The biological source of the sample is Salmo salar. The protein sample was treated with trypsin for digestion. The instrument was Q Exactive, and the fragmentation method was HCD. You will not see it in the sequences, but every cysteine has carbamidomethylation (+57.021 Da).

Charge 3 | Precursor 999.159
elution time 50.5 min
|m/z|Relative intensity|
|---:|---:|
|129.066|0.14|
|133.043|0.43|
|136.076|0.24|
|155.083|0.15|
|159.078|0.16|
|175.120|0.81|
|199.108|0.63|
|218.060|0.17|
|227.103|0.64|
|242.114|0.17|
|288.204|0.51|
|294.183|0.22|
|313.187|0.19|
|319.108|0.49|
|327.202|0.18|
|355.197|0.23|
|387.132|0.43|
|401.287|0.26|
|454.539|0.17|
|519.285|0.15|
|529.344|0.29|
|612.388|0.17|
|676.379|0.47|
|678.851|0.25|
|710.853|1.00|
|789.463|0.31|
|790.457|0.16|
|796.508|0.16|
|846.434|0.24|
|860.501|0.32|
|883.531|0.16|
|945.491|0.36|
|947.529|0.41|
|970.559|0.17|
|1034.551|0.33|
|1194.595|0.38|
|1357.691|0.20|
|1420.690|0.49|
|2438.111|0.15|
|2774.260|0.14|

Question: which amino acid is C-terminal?
Arginine, R.

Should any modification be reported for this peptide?
Yes, it carries oxidation on M23.

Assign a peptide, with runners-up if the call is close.
VSGPLTYQVLAQCGTPECSSAIM[Oxidation]QILR [0.99]

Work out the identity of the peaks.
| m/z | ion |
|---|---|
| 175.120 | y(1) |
| 288.204 | y(2) |
| 401.287 | y(3) |
| 529.344 | y(4) |
| 676.379 | y(5) |
| 789.463 | y(6) |
| 860.501 | y(7) |
| 947.529 | y(8) |
| 1194.595 | y(10) |
| 1420.690 | y(12) |
| 710.853 | y(12)^2 |
| 846.434 | b(8) |
| 796.508 | y(7)-CH4SO |
| 883.531 | y(8)-CH4SO |
| 678.851 | y(12)-CH4SO^2 |
| 155.083 | int GP |
| 159.078 | int GT |
| 199.108 | int TP |
| 218.060 | int CG |
| 227.103 | int PE |
| 242.114 | int SGP |
| 313.187 | int LAQ |
| 319.108 | int CGT |
| 355.197 | int SGPL |
| 387.132 | int PEC |
| 133.043 | immonium C(cam) |
| 136.076 | immonium Y |